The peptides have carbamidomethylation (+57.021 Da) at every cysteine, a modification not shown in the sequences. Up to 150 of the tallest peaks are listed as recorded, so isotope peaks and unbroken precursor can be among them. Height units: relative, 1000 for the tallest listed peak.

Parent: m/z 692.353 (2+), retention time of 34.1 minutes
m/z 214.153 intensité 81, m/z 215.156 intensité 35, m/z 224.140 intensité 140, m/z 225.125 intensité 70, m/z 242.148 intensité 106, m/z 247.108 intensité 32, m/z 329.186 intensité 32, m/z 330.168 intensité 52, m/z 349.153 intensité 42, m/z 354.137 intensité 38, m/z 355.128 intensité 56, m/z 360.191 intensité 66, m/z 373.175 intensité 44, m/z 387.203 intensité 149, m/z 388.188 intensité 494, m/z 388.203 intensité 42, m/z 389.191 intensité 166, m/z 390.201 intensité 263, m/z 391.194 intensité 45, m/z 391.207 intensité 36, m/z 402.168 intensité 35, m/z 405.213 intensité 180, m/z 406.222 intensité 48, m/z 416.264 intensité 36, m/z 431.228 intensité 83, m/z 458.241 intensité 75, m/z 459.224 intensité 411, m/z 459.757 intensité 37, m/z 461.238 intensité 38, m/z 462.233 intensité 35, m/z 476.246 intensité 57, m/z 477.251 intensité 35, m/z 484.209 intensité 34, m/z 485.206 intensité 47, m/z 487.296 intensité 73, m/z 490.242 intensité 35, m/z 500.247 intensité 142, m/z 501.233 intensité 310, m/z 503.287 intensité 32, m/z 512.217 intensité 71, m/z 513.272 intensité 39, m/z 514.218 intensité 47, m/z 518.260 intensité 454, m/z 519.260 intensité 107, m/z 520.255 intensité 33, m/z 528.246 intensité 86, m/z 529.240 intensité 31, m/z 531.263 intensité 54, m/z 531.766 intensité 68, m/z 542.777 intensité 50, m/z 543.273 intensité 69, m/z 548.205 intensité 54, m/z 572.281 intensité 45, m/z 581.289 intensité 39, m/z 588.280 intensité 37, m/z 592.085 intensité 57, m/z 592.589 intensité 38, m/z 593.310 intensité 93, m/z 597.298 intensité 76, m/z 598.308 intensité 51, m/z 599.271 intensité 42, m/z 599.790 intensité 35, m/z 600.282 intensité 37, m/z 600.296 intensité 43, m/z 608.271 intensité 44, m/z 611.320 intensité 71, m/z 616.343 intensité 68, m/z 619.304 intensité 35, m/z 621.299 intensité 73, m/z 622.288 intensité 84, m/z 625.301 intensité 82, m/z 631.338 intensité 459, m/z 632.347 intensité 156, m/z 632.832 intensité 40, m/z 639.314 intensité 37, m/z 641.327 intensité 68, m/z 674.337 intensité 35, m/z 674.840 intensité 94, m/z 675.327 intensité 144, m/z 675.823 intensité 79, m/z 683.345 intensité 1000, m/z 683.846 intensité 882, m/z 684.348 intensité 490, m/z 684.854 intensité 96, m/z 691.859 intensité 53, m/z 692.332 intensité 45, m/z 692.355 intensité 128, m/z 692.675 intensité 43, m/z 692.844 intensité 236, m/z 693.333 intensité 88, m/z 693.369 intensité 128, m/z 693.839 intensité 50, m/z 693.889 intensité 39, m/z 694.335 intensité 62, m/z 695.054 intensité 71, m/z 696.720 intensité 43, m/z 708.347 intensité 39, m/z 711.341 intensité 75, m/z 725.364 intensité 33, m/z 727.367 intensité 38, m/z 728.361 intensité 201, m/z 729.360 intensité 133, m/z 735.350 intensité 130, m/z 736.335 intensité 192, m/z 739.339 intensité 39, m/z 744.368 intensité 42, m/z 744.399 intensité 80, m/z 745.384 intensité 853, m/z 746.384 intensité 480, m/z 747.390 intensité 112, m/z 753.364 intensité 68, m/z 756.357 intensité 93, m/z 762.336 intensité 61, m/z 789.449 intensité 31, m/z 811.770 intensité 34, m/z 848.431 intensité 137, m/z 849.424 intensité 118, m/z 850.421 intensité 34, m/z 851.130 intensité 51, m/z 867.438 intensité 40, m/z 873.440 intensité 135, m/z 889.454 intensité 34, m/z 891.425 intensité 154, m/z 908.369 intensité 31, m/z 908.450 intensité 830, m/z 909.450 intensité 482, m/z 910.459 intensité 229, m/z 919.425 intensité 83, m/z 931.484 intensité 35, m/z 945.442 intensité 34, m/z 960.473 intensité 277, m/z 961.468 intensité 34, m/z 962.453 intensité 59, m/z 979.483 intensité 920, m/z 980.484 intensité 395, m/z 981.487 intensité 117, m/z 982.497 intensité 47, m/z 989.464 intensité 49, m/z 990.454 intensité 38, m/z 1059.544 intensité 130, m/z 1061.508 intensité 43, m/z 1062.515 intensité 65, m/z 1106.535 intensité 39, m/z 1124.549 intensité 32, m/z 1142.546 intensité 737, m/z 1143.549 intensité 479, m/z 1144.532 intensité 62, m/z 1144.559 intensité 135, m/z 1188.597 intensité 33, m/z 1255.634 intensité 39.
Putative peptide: QLYAYNIQNEK, 99%
Mods: none
Explained intensity: 72%
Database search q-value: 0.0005
Order not shown by the fragments: N9-K11
Assigned peaks: 390.201 y3; 518.260 y4; 631.338 y5; 745.384 y6; 908.450 y7; 979.483 y8; 490.242 y8 2+; 1142.546 y9; 1255.634 y10; 242.148 b2; 405.213 b3; 476.246 b4; 639.314 b5; 753.364 b6; 373.175 y3-NH3; 500.247 y4-H2O; 501.233 y4-NH3; 727.367 y6-H2O; 728.361 y6-NH3; 891.425 y7-NH3; 962.453 y8-NH3; 1124.549 y9-H2O; 619.304 y10-H2O 2+; 224.140 b2-H2O; 225.125 b2-NH3; 387.203 b3-H2O; 388.188 b3-NH3; 458.241 b4-H2O; 459.224 b4-NH3; 621.299 b5-H2O; 622.288 b5-NH3; 735.350 b6-H2O; 736.335 b6-NH3; 848.431 b7-H2O; 214.153 a2; 611.320 a5; 725.364 a6; 683.345 parent-H2O 2+; 349.153 int AYN; 462.233 int AYNI; 512.217 int YAYN; 519.260 int YNIQ; 388.203 b3-H2O 13C; 389.191 b3-NH3 13C; 391.207 y3 13C; 477.251 b4 13C; 632.347 y5 13C; 683.846 parent-H2O 2+ 13C; 684.348 parent-H2O 2+ 13C2; 684.854 parent-H2O 2+ 13C3; 729.360 y6-NH3 13C; 746.384 y6 13C; 747.390 y6 13C2; 909.450 y7 13C; 910.459 y7 13C2; 980.484 y8 13C; 981.487 y8 13C2; 982.497 y8 13C3; 1143.549 y9 13C; 1144.559 y9 13C2

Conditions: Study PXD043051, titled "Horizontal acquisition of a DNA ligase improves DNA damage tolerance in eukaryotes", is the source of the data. The analysed material came from Adineta vaga. Experimental condition: material: whole animal soluble protein extract. enzyme=trypsin. The instrument used was timsTOF Pro.